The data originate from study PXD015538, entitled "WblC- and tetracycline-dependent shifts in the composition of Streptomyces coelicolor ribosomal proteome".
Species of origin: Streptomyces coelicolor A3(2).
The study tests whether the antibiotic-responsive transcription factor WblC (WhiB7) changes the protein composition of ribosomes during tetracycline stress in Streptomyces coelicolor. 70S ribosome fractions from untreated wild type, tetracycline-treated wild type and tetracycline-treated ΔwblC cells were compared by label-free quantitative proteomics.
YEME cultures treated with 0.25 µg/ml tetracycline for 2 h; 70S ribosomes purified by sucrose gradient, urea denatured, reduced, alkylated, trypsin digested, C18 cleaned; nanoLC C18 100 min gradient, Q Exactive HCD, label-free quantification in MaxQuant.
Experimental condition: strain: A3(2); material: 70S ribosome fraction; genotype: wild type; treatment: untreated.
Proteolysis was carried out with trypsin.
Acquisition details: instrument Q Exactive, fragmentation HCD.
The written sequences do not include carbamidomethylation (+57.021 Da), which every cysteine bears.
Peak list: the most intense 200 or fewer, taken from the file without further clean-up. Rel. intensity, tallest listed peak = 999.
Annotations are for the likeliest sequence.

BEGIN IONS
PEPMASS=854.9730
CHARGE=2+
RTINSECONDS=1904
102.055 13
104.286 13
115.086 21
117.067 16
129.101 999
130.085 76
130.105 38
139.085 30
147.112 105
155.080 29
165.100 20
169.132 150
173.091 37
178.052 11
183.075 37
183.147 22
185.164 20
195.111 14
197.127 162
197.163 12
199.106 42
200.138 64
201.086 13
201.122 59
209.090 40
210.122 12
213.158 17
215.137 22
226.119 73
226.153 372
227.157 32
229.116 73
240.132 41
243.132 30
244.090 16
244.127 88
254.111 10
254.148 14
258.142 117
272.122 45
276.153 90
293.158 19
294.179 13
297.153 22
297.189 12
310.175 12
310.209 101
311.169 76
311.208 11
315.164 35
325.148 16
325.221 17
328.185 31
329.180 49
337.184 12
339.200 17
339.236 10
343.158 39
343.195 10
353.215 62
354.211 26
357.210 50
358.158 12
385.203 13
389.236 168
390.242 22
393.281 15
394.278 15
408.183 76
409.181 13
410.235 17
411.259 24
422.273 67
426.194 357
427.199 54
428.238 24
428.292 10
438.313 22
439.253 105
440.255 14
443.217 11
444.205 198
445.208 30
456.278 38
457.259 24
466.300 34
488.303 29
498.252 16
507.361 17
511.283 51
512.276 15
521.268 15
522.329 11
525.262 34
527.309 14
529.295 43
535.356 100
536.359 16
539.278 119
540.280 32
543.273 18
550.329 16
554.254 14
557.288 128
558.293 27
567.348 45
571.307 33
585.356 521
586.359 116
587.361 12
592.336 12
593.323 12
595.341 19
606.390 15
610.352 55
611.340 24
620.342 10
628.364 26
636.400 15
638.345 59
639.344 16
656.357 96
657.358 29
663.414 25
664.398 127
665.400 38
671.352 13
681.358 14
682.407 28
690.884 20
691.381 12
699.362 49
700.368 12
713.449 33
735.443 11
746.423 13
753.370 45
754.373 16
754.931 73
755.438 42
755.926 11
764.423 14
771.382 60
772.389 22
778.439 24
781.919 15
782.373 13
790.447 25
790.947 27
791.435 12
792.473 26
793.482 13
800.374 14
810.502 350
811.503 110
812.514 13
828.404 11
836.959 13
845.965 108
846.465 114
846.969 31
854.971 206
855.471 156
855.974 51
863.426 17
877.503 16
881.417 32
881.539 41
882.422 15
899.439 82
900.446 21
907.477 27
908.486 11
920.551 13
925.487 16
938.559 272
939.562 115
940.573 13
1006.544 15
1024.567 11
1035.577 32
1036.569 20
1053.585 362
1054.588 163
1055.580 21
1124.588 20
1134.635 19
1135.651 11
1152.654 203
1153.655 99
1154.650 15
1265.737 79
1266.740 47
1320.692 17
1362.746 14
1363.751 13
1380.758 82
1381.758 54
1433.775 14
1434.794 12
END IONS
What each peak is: y1+ at 147.112, y2+ at 276.153, y3+ at 389.236, y4+ at 488.303, y5+ at 585.356, y6+ at 713.449, y7+ at 810.502, y8+ at 881.539, y9+ at 938.559, y10+ at 1053.585, y11+ at 1152.654, y12+ at 1265.737, y13+ at 1380.758, y13++ at 690.884, y14++ at 754.931, y15++ at 790.447, b2+ at 201.086, b3+ at 329.180, b4+ at 444.205, b5+ at 557.288, b6+ at 656.357, b7+ at 771.382, b8+ at 828.404, b9+ at 899.439, b11+ at 1124.588, b14+ at 1433.775, b15++ at 781.919, y1-H2O+ at 129.101, y1-NH3+ at 130.085, y2-H2O+ at 258.142, y5-H2O+ at 567.348, y9-H2O+ at 920.551, y10-H2O+ at 1035.577, y11-H2O+ at 1134.635, y13-H2O+ at 1362.746, y14-NH3++ at 746.423, b2-H2O+ at 183.075, b3-H2O+ at 311.169, b4-H2O+ at 426.194, b5-H2O+ at 539.278, b6-H2O+ at 638.345, b7-H2O+ at 753.370, a1+ at 102.055, a2+ at 173.091, a5+ at 529.295, a6+ at 628.364, precursor-H2O++ at 845.965, precursor++ at 854.971, internal PV-CO at 169.132, internal LV-CO at 185.164, internal PV at 197.127, internal AK at 200.138, internal DL-CO at 201.122, internal LV at 213.158, internal LE-CO at 215.137, internal GAP at 226.119, internal PK at 226.153, internal DL at 229.116, internal LE at 243.132, internal DGA at 244.090, internal KD at 244.127, internal VDG at 272.122, internal APK at 297.189, internal PVL at 310.209, internal AKD at 315.164, internal KPV at 325.221, internal DLV at 328.185, internal VDGA at 343.158, internal GAPK at 354.211, internal KDL at 357.210, internal LVDG at 385.203, internal PKPV at 422.273, internal PVLE at 439.253, internal KDLV at 456.278, internal PKPVL at 535.356, internal PKPVLE at 664.398, y1-H2O+ isotope at 130.105, internal PK isotope at 227.157, y3+ isotope at 390.242, b4-H2O+ isotope at 427.199, internal PVLE isotope at 440.255, b4+ isotope at 445.208, internal PKPVL isotope at 536.359, b5-H2O+ isotope at 540.280, b5+ isotope at 558.293, y5+ isotope at 586.359, y5+ 2nd isotope at 587.361, b6-H2O+ isotope at 639.344, b6+ isotope at 657.358, internal PKPVLE isotope at 665.400, y13++ isotope at 691.381, b7-H2O+ isotope at 754.373, y14++ isotope at 755.438, b7+ isotope at 772.389, y15++ isotope at 790.947, y7+ isotope at 811.503, precursor-H2O++ isotope at 846.465, precursor-H2O++ 2nd isotope at 846.969, precursor++ isotope at 855.471, precursor++ 2nd isotope at 855.974, b9+ isotope at 900.446, y9+ isotope at 939.562, y9+ 2nd isotope at 940.573, y10+ isotope at 1054.588, y11+ isotope at 1153.655, y11+ 2nd isotope at 1154.650, y12+ isotope at 1266.740, y13-H2O+ isotope at 1363.751, y13+ isotope at 1381.758
Putative peptide: EAKDLVDGAPKPVLEK
Match confidence: 0.99
PTMs: none
Molecular formula: C76H129N19O25
Monoisotopic mass: 1707.9407 Da
Error: -5.4 ppm
Intensity explained: 83%
Bonds covered: 15 of 15
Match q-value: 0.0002
Protein match: Large ribosomal subunit protein bL12 (rplL, P41102)
Position in protein: 89-104
Order not shown by the fragments: none